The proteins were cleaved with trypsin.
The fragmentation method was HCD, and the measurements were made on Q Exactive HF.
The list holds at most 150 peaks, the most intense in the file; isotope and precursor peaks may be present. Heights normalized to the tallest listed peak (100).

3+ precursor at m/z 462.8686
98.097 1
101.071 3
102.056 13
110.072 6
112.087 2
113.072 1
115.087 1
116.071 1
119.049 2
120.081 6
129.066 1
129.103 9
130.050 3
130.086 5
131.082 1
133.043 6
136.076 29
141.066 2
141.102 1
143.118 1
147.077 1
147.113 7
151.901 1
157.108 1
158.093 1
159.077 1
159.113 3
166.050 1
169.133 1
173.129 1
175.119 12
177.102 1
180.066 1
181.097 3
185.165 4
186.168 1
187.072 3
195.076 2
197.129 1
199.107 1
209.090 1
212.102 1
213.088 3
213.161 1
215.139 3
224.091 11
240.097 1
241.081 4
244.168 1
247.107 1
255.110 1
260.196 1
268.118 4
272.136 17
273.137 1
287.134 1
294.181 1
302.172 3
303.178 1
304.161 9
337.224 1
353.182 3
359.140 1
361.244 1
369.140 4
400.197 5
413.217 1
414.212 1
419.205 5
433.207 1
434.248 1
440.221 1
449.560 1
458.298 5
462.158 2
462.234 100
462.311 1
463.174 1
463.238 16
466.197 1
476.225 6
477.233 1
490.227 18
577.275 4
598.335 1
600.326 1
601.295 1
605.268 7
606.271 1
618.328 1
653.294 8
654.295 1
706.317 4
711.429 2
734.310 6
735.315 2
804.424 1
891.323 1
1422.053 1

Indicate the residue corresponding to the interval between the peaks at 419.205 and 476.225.
Delta = 57.020; match: glycine (G) (residue mass 57.021).

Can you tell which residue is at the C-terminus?
R, arginine.

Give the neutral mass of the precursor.
Applying (m/z − 1.00728) × 3 yields 1385.584 Da.

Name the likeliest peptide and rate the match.
RDFGEEYGEER
Posterior probability: 0.99

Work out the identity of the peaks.
| m/z | ion |
|---|---|
| 102.06 | immonium E |
| 112.09 | immonium R-17 |
| 120.08 | immonium F |
| 136.08 | immonium Y |
| 157.11 | y1-18 |
| 158.09 | y1-17 |
| 159.08 | int(GE-28) |
| 175.12 | y1 |
| 187.07 | int(GE) |
| 255.11 | b2-17 |
| 272.14 | b2 |
| 273.14 | b2 M+1 |
| 287.13 | y2-17 |
| 304.16 | y2 |
| 359.14 | b6-17^2 |
| 419.21 | b3 |
| 433.21 | y3 |
| 476.23 | b4 |
| 477.23 | b4 M+1 |
| 490.23 | y4 |
| 577.28 | a5 |
| 605.27 | b5 |
| 606.27 | b5 M+1 |
| 653.29 | y5 |
| 654.30 | y5 M+1 |
| 706.32 | a6 |
| 734.31 | b6 |
| 735.32 | b6 M+1 |

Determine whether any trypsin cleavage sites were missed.
Number missed: 1, directly after R1.

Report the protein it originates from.
(thale cress) hypothetical protein (AT9943_LOCUS9247, A0A7G2EGW6), residues 827 to 837; number of other genes with the same peptide: 5.

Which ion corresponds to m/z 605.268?
mz=605.268; ion=b5; description=the first 5 residues (RDFGE), charge 1+